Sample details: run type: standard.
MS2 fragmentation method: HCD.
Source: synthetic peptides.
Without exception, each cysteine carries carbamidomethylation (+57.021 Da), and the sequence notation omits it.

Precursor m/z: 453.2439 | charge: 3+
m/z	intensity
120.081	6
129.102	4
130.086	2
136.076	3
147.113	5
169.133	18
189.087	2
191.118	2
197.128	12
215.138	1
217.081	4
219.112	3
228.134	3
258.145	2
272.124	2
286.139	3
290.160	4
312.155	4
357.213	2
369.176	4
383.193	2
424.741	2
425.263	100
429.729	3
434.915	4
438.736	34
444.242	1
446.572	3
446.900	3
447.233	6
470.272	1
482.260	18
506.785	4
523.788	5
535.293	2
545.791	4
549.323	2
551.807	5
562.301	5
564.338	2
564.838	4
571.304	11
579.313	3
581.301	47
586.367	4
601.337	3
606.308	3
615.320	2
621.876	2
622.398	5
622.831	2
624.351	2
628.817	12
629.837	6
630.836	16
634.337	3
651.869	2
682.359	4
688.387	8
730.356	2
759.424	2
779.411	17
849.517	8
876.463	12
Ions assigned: y10++ 581.301; y7++ 438.736; b5+ 482.260; a2+ 169.133; y6+ 779.411; y11++ 630.836; y7+ 876.463; b2+ 197.128; Imm-F 120.081; y1+ 147.113; y9++ 523.788; b3+ 312.155; y5+ 682.359; b4+ 369.176; y1-H2O+ 129.102; y7-H2O++ 429.729; b11++ 606.308; int(DGL) 286.139; b6+ 579.313; y4+ 535.293; int(VDG) 272.124; y2-H2O+ 258.145; y1-NH3+ 130.086; int(DGLP) 383.193; int(PPFKME) 730.356; int(PPFK) 470.272
Suggested sequence: PVDGLPPFKMEK, confident
Modified residues: none
Molecular formula: C63H100N14O17S
Precursor error: -0.9 ppm
Intensity explained: 49%
Stretches of unproven order: K9-E11